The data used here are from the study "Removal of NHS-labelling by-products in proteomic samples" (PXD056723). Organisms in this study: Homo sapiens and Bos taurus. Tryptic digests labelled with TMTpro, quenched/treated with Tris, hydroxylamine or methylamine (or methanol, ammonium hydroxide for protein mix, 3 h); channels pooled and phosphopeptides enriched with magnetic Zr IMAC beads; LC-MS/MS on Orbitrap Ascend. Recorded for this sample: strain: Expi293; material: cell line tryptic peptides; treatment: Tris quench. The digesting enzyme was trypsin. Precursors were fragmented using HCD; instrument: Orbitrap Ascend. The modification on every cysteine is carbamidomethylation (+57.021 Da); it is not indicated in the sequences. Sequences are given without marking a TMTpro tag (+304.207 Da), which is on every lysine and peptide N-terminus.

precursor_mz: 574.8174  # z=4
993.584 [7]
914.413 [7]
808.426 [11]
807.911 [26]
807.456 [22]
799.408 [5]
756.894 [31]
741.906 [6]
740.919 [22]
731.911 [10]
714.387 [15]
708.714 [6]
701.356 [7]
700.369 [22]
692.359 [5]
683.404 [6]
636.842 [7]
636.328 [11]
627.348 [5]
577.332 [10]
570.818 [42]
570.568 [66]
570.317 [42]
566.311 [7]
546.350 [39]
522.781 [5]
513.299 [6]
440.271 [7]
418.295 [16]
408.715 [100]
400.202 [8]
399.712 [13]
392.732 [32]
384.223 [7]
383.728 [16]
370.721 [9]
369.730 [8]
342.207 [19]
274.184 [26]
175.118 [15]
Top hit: LQHTLQQVLDQREEVR (high)
Molecular formula: C92[13C]7H167N29[15N]2O31
Monoisotopic mass: 2295.2620 Da
Matched intensity: 81%
Backbone bonds with an ion: 11 of 15
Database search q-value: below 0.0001
Species: Homo sapiens
Marked peaks:
  175.118 y1
  274.184 y2
  342.207 b3²⁺
  383.728 b4-H2O²⁺
  384.223 b4-NH3²⁺
  392.732 b4²⁺
  399.712 y6-H2O²⁺
  400.202 y6-NH3²⁺
  408.715 y6²⁺
  418.295 b1
  440.271 b5-H2O²⁺
  513.299 b6²⁺
  522.781 y8²⁺
  546.350 b2
  570.317 precursor-H2O⁴⁺
  570.568 precursor-NH3⁴⁺
  570.818 precursor-NH3⁴⁺ iso1
  577.332 b7²⁺
  636.328 y10²⁺
  683.404 b3
  700.369 y11²⁺
  731.911 b10-H2O²⁺
  740.919 b10²⁺
  756.894 y12²⁺
  799.408 y6-NH3
  914.413 y7-NH3